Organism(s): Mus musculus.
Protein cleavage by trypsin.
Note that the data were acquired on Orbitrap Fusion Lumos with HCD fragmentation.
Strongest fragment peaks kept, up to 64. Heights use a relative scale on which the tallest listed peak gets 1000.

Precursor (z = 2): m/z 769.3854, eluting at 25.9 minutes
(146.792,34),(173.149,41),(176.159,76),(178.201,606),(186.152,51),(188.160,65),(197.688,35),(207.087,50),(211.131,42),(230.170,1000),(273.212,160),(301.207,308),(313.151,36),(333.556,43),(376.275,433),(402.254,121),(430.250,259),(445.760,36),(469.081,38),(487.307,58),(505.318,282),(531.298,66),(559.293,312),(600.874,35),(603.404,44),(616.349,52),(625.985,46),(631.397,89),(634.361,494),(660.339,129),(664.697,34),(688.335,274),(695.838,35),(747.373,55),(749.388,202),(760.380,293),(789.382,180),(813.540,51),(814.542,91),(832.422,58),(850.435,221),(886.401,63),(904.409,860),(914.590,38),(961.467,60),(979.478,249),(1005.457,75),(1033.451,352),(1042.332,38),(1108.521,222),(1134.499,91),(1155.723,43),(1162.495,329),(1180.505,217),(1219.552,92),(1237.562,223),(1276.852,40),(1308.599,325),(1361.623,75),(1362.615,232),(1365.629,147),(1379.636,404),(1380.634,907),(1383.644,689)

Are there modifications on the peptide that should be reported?
Yes - a TMT 6/10/11-plex tag on the N-terminus and a TMT 6/10/11-plex tag on K9.

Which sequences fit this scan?
[+229.1629]-AEEETDEEK[+229.1629]
Confidence: 0.99

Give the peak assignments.
intact tag	230.170
a1	273.212
b1	301.207
y1	376.275
a2	402.254
b2	430.250
y2-18	487.307
y2	505.318
a3	531.298
b3	559.293
y3-18	616.349
y3	634.361
a4	660.339
b4	688.335
y4	749.388
prec-18^2	760.380
b5	789.382
y5-18	832.422
y5	850.435
b6-18	886.401
b6	904.409
y6-18	961.467
y6	979.478
a7	1005.457
b7	1033.451
y7	1108.521
a8	1134.499
b8	1162.495
y8-18	1219.552
y8	1237.562

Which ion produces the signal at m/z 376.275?
That's y1 at m/z 376.275, in other words the last residue (K), charge 1+.

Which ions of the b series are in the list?
b1, b2, b3, b4, b5, b6, b7 and b8.

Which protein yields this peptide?
Ubiquitin carboxyl-terminal hydrolase 25 (Usp25, P57080), residues 282 to 290.

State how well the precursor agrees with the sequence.
Theoretical m/z = 769.3853, thus error = +0.1 ppm.